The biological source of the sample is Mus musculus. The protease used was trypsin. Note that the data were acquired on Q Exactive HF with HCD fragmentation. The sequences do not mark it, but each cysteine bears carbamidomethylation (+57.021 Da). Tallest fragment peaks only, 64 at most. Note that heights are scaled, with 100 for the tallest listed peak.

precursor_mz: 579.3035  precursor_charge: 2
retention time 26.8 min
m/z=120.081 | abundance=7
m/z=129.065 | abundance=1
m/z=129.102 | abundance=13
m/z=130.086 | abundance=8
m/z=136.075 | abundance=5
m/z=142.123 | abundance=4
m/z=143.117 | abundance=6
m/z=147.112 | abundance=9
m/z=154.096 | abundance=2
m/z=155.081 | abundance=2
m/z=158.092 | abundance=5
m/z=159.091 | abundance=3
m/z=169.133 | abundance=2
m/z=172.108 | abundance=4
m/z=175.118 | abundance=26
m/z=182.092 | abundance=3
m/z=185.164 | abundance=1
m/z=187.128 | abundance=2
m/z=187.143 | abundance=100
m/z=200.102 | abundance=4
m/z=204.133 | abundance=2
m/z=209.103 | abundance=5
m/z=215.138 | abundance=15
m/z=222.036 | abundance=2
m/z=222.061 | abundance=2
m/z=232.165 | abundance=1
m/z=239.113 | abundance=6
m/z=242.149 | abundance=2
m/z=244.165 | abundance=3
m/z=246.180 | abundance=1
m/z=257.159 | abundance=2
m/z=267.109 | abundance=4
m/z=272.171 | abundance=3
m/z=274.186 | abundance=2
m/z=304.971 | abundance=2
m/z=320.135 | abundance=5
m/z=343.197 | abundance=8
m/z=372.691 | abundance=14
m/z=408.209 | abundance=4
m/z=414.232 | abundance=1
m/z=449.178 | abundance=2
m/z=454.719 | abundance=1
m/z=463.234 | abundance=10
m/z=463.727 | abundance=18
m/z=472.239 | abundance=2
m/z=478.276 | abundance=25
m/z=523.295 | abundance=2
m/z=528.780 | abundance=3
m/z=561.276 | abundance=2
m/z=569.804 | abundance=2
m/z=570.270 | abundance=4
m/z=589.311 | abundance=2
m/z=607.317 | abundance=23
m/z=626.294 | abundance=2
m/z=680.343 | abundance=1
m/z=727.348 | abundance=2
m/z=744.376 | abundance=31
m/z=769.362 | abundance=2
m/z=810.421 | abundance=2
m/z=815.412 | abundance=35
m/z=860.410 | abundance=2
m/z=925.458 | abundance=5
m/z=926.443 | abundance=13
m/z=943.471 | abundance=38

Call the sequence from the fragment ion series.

Precursor at m/z 579.3035 and 2+, hence neutral mass 1156.592 Da.

y ions, from the C-terminus, starting at water plus a proton (19.018):
y1 175.118: +156.100 = R
y2 274.186: +99.068 = V
y4 478.276: +204.090 = a gap that fits F + G (order open)
y5 607.317: +129.041 = E
y6 744.376: +137.059 = H
y7 815.412: +71.036 = A
y8 943.471: +128.059 = Q
What is left from the last y ion to MH+: 214.13 = a gap that fits L/I + T (order open)

b series read N-terminus first; origin at a proton (1.007):
b2 215.138: +214.131 = a gap that fits L/I + T (order open)
b3 343.197: +128.059 = Q
b4 414.232: +71.035 = A

So far the sequence reads <gap 214.131>QAHE<gap 204.090>VR, with masses in place of the unread parts.

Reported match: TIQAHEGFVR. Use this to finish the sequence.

TI weighs 214.132, for the gap of 214.131.
GF weighs 204.090, for the gap of 204.090.
Calculated mass 1156.599 Da; observed 1156.592 Da.

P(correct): 99%
Assignments: F immonium 120.081; y1-NH3+ 158.092; int. QA-CO 172.108; y1+ 175.118; a2+ 187.143; int. QA 200.102; int. AH 209.103; b2+ 215.138; int. HE-CO 239.113; int. IQ 242.149; y2-NH3+ 257.159; int. HE 267.109; y2+ 274.186; b3+ 343.197; y6++ 372.691; y7++ 408.209; b4+ 414.232; y8-H2O++ 463.234; y8-NH3++ 463.727; y8++ 472.239; y4+ 478.276; y9++ 528.780; y5-H2O+ 589.311; y5+ 607.317; y6-NH3+ 727.348; y6+ 744.376; y7+ 815.412; y8-H2O+ 925.458; y8-NH3+ 926.443; y8+ 943.471